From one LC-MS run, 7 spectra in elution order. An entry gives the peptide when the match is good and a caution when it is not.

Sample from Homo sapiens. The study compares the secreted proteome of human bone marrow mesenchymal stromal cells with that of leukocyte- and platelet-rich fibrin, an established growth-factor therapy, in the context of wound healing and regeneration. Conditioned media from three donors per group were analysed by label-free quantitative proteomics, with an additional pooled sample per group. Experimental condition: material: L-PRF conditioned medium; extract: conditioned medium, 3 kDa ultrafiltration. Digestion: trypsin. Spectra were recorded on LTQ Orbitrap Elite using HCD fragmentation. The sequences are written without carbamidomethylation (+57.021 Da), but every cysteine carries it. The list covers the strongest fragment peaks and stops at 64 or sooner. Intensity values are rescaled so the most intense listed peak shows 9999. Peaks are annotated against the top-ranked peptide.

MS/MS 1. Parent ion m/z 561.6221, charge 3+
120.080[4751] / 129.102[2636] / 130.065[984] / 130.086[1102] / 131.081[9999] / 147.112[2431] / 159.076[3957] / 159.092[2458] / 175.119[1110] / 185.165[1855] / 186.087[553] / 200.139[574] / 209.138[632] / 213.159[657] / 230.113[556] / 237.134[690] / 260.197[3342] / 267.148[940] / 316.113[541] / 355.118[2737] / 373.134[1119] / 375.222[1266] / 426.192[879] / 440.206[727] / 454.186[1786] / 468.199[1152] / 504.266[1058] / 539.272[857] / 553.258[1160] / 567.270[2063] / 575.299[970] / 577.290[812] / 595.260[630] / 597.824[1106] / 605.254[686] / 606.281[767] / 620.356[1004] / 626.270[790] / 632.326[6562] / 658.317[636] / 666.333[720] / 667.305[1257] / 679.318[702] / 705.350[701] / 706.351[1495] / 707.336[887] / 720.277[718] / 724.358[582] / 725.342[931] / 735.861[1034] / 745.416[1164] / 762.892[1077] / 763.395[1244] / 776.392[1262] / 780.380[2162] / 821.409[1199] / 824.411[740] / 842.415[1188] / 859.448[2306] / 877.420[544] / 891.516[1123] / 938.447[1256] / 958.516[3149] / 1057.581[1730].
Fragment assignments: [(147.112, "y_1"), (260.197, "y_2"), (375.222, "y_3"), (504.266, "y_4"), (575.299, "y_5"), (632.326, "y_6"), (745.416, "y_7"), (859.448, "y_8"), (958.516, "y_9"), (1057.581, "y_10"), (597.824, "y_11^2"), (706.351, "y_13^2"), (762.892, "y_14^2"), (159.076, "b_2"), (626.270, "b_6"), (725.342, "b_7"), (824.411, "b_8"), (938.447, "b_9"), (129.102, "y_1-H2O"), (130.086, "y_1-NH3"), (842.415, "y_8-NH3"), (707.336, "b_7-H2O"), (131.081, "a_2"), (209.138, "HV-CO internal"), (237.134, "HV internal"), (316.113, "AED internal"), (355.118, "GCH internal"), (373.134, "GAED internal"), (454.186, "GCHV internal"), (468.199, "IGCH internal"), (763.395, "y_14^2+i")]
Likeliest peptide: SAIGCHVVNIGAEDLK [99%]
Modifications: only the fixed ones | Calculated monoisotopic mass: 1681.8458 Da | Cleavages seen: 13 of 15 | Peptide ends: one end was not made by the enzyme

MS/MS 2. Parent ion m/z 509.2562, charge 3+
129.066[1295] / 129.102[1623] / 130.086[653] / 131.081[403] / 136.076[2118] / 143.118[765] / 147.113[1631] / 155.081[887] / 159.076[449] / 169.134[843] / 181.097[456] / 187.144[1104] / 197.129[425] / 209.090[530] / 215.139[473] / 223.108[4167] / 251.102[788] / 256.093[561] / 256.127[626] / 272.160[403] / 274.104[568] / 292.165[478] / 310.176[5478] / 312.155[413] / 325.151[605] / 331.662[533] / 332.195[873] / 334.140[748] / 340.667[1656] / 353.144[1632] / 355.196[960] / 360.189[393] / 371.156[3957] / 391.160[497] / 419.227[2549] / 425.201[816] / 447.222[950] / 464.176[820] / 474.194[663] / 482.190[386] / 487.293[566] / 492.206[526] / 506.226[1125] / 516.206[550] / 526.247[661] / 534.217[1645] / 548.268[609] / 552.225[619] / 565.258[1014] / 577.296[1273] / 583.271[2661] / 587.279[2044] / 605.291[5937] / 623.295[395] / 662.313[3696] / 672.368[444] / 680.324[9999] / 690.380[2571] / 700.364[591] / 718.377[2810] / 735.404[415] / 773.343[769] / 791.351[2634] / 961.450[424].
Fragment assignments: [(147.113, "y_1"), (310.176, "y_2"), (425.201, "y_3"), (526.247, "y_4"), (583.271, "y_5"), (680.324, "y_6"), (340.667, "y_6^2"), (251.102, "b_2"), (548.268, "b_5"), (605.291, "b_6"), (718.377, "b_7"), (129.102, "y_1-H2O"), (130.086, "y_1-NH3"), (292.165, "y_2-H2O"), (565.258, "y_5-H2O"), (662.313, "y_6-H2O"), (331.662, "y_6-H2O^2"), (791.351, "y_7-NH3"), (334.140, "b_3-H2O"), (447.222, "b_4-H2O"), (587.279, "b_6-H2O"), (700.364, "b_7-H2O"), (223.108, "a_2"), (577.296, "a_6"), (690.380, "a_7"), (131.081, "GT-CO internal"), (155.081, "PG internal"), (159.076, "GT internal"), (169.134, "IT[Dehydrated]-CO internal"), (187.144, "TI-CO internal"), (197.129, "IT[Dehydrated] internal"), (215.139, "TI internal"), (256.093, "GTD-H2O internal"), (256.127, "PGT internal"), (274.104, "GTD internal"), (355.196, "TIT[Dehydrated]G internal"), (371.156, "PGTD internal"), (534.217, "PGTDY internal"), (136.076, "immonium Y")]
Likeliest peptide: SYTIT[Dehydrated]GLQPGTDYK [45%]; SYT[Dehydrated]ITGLQPGTDYK [40%]; other [15%]
The peaks do not settle the modification site.

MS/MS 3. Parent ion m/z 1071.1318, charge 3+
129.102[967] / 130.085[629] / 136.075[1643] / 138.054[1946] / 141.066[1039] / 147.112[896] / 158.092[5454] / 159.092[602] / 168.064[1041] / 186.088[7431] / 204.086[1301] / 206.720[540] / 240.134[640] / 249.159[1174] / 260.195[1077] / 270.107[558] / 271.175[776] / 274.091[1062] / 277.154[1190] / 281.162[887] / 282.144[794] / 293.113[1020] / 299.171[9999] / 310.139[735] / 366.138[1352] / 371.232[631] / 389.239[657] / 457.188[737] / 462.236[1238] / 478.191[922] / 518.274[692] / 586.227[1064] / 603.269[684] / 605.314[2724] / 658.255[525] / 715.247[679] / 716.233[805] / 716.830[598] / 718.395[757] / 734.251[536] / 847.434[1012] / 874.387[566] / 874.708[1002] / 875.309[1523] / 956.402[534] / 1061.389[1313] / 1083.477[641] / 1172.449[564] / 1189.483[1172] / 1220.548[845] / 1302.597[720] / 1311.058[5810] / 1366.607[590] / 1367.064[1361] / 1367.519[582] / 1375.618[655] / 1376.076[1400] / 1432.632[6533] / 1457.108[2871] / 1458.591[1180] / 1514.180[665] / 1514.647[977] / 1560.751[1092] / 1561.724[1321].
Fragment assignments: [(147.112, "y_1"), (260.195, "y_2"), (389.239, "y_3"), (518.274, "y_4"), (605.314, "y_5"), (718.395, "y_6"), (847.434, "y_7"), (1220.548, "y_10"), (1432.632, "y_12"), (1311.058, "y_21^2"), (1457.108, "y_23^2"), (186.088, "b_2"), (299.171, "b_3"), (462.236, "b_4"), (129.102, "y_1-H2O"), (130.085, "y_1-NH3"), (371.232, "y_3-H2O"), (1367.064, "y_22-NH3^2"), (281.162, "b_3-H2O"), (282.144, "b_3-NH3"), (158.092, "a_2"), (271.175, "a_3"), (249.159, "IY-CO internal"), (277.154, "IY internal"), (293.113, "YE internal"), (457.188, "EPTE internal"), (136.075, "immonium Y"), (159.092, "immonium W")]
Likeliest peptide: NAIYEPTEEECEWKPDEEDEISEELK [99%]
Modifications: only the fixed ones | Calculated monoisotopic mass: 3210.3711 Da | Cleavages seen: 13 of 25 | Peptide ends: one end was not made by the enzyme

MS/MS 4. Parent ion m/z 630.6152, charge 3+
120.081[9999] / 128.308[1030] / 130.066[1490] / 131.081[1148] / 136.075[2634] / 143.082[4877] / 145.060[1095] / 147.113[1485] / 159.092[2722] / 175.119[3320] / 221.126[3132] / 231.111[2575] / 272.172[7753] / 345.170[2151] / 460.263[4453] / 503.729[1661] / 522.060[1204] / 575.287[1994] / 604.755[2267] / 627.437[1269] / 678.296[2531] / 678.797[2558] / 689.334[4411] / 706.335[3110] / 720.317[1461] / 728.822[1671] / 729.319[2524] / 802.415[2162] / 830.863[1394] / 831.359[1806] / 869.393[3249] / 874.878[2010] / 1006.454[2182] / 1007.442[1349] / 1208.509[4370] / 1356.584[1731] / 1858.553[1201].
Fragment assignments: [(175.119, "y_1"), (460.263, "y_3"), (575.287, "y_4"), (706.335, "y_5"), (869.393, "y_6"), (1006.454, "y_7"), (503.729, "y_7^2"), (1208.509, "y_9"), (604.755, "y_9^2"), (678.296, "y_10^2"), (728.822, "y_11^2"), (830.863, "y_13^2"), (143.082, "b_2"), (720.317, "y_11-NH3^2"), (145.060, "SG internal"), (120.081, "immonium F"), (136.075, "immonium Y"), (159.092, "immonium W"), (678.797, "y_10^2+i"), (729.319, "y_11^2+i"), (831.359, "y_13^2+i")]
Likeliest peptide: AASGFTFSDHYMDWVR [99%]
Modifications: none | Calculated monoisotopic mass: 1888.8203 Da | Cleavages seen: 11 of 15 | Peptide ends: one end was not made by the enzyme

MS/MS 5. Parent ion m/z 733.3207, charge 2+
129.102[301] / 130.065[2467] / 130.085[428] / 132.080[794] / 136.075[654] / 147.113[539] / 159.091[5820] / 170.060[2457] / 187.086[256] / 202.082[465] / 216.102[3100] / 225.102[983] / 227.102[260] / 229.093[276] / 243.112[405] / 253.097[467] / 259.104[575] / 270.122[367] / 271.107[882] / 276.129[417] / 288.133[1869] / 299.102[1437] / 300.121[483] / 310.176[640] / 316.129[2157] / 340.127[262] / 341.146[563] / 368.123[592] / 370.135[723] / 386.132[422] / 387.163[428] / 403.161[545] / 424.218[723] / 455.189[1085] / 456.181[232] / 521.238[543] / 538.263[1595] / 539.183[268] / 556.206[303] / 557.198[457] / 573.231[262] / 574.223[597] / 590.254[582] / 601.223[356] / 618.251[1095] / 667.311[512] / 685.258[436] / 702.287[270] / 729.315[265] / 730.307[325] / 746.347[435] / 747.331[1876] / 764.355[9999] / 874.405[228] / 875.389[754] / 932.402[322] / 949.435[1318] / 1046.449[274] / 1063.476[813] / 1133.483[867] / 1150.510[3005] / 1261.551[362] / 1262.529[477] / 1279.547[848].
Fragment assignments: [(147.113, "y_1"), (310.176, "y_2"), (424.218, "y_3"), (538.263, "y_4"), (764.355, "y_6"), (949.435, "y_8"), (1063.476, "y_9"), (1150.510, "y_10"), (1279.547, "y_11"), (316.129, "b_2"), (403.161, "b_3"), (574.223, "b_5"), (702.287, "b_6"), (129.102, "y_1-H2O"), (130.085, "y_1-NH3"), (521.238, "y_4-NH3"), (746.347, "y_6-H2O"), (747.331, "y_6-NH3"), (874.405, "y_7-H2O"), (875.389, "y_7-NH3"), (932.402, "y_8-NH3"), (1046.449, "y_9-NH3"), (1133.483, "y_10-NH3"), (1261.551, "y_11-H2O"), (1262.529, "y_11-NH3"), (557.198, "b_5-NH3"), (685.258, "b_6-NH3"), (288.133, "a_2"), (202.082, "SN internal"), (227.102, "PE internal"), (229.093, "NN internal"), (259.104, "SNG internal"), (341.146, "PEN internal"), (387.163, "SNGQ internal"), (455.189, "PENN internal"), (618.251, "PENNY internal"), (136.075, "immonium Y"), (159.091, "immonium W")]
Likeliest peptide: WESNGQPENNYK [99%]
Modifications: none | Calculated monoisotopic mass: 1464.6270 Da | Cleavages seen: 10 of 11 | Peptide ends: one end was not made by the enzyme

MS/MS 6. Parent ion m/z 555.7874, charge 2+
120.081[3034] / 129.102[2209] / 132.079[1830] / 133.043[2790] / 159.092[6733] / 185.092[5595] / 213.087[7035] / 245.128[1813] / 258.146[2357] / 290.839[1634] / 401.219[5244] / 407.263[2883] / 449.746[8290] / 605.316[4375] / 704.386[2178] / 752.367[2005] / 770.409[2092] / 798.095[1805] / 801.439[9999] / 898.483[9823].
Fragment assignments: [(605.316, "y_5"), (704.386, "y_6"), (801.439, "y_7"), (401.219, "y_7^2"), (898.483, "y_8"), (449.746, "y_8^2"), (213.087, "b_2"), (129.102, "y_1-H2O"), (258.146, "y_2-H2O"), (185.092, "a_2"), (407.263, "PPVI internal")]
Likeliest peptide: PDPPVISEEK [90%]
Modifications: none | Calculated monoisotopic mass: 1109.5605 Da | Cleavages seen: 4 of 9 | Peptide ends: one end was not made by the enzyme

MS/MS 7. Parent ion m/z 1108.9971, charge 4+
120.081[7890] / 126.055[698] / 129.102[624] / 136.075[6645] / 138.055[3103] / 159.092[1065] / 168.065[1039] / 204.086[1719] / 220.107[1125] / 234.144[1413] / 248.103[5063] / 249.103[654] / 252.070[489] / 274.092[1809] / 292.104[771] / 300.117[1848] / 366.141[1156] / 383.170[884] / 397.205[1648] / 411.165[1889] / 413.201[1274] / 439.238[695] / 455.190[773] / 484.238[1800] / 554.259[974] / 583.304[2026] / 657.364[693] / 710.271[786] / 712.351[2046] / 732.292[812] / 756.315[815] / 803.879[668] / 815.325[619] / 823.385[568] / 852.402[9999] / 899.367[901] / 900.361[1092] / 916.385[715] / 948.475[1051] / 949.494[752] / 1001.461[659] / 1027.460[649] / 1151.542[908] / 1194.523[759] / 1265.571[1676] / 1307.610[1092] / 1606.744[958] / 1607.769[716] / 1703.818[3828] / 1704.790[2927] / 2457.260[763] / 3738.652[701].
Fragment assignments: [(234.144, "y_2"), (397.205, "y_3"), (657.364, "y_5"), (948.475, "y_8"), (1265.571, "y_11"), (1606.744, "y_14"), (803.879, "y_14^2"), (1703.818, "y_15"), (852.402, "y_15^2"), (248.103, "b_2"), (411.165, "b_3"), (710.271, "b_6"), (129.102, "y_1-H2O"), (1001.461, "y_18-H2O^2"), (220.107, "a_2"), (383.170, "a_3"), (300.117, "PSD internal"), (413.201, "PSDI internal"), (439.238, "PPML internal"), (455.190, "PENN internal"), (484.238, "PSDIA internal"), (583.304, "PSDIAV internal"), (732.292, "PENNYN internal"), (120.081, "immonium F"), (136.075, "immonium Y"), (159.092, "immonium W")]
Likeliest peptide: [Carbamyl]-GFYPSDIAVEWESSGQPENNYNTTPPMLDSDGSFFLYSK [40%]; other [60%]